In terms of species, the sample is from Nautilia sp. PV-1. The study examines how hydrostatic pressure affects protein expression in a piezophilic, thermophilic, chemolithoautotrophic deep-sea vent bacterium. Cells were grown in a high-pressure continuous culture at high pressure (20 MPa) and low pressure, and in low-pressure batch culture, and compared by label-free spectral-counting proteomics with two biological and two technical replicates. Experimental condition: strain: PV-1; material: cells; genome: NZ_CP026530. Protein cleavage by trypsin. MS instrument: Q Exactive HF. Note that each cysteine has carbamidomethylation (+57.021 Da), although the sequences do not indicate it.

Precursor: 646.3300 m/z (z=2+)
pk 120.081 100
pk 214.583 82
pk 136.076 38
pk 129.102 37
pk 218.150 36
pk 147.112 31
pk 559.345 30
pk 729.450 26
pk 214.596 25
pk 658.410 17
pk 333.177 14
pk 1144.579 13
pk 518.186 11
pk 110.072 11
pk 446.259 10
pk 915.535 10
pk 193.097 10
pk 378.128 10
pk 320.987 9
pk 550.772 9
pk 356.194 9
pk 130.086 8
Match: FDDNAAVIIDAK
Probability: 99%
PTMs: none
Error: -0.1 ppm
Explained intensity: 62%
From protein: Large ribosomal subunit protein uL14 (rplN, B9L6M3)
Neutral mass: 1290.645 Da
Fragment assignments: y1 +K (147.112), y2 +A (218.150), y3 +D (333.177), y4 +I (446.259), y5 +I (559.345), y6 +V (658.410), y7 +A (729.450), y11 (1144.579), b3 +FDD (378.128), y1-H2O (129.102), y1-NH3 (130.086), NAAV internal (356.194), immonium F (120.081)